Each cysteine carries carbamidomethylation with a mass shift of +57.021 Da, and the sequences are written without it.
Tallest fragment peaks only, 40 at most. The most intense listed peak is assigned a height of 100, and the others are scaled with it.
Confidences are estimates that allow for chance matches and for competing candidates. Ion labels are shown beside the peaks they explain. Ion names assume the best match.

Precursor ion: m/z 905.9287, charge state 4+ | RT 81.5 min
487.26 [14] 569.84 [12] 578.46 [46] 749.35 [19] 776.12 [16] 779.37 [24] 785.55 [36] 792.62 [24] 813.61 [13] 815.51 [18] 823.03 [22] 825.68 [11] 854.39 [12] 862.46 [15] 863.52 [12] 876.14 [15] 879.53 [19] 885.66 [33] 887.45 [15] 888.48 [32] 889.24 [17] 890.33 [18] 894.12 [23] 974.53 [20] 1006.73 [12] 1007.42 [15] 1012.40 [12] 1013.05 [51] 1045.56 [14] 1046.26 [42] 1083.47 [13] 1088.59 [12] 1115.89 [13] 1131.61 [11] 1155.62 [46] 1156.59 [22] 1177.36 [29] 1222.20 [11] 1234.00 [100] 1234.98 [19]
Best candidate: not identified
Precursor neutral mass: 3619.686 Da

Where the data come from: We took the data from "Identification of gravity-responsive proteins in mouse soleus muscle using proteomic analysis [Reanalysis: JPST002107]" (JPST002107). Species of origin: Mus musculus. Proteins were cut into peptides with trypsin. Data were collected on LTQ Orbitrap Elite. Low-resolution MS/MS; allow 0.5 m/z on fragment masses.